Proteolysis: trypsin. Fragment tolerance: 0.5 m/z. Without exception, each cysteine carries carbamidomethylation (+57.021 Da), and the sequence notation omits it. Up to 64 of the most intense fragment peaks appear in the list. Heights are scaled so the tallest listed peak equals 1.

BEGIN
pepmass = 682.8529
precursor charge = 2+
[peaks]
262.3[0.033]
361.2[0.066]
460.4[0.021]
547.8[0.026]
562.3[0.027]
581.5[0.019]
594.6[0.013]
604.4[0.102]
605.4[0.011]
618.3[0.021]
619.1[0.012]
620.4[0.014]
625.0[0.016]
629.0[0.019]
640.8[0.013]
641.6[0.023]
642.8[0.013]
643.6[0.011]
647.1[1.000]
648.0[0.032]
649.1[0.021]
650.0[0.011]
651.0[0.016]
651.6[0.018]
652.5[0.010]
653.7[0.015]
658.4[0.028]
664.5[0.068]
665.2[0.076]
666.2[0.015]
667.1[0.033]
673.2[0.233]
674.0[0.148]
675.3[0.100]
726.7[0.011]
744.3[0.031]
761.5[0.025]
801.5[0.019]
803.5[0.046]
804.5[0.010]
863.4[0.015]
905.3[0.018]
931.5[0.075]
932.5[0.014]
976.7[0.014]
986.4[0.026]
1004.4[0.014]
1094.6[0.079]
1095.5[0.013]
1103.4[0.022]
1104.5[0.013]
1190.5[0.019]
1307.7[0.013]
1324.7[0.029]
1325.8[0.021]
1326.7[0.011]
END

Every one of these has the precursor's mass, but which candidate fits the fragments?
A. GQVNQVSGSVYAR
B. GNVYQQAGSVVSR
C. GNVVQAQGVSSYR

B fits best. A count of matched b and y ions gives 3 for A, 16 for B and 4 for C.

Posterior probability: 99%
Fragment ions:
| m/z | ion |
|---|---|
| 262.3 | y2 |
| 361.2 | y3 |
| 460.4 | y4 |
| 547.8 | y10(2+) |
| 562.3 | b5 |
| 604.4 | y6 |
| 605.4 | y6 isotope |
| 658.4 | y7-NH3 |
| 675.3 | y7 |
| 744.3 | b7-NH3 |
| 761.5 | b7 |
| 803.5 | y8 |
| 804.5 | y8 isotope |
| 931.5 | y9 |
| 932.5 | y9 isotope |
| 986.4 | b10-H2O |
| 1094.6 | y10 |
| 1095.5 | y10 isotope |
| 1103.4 | b11 |
| 1104.5 | b11 isotope |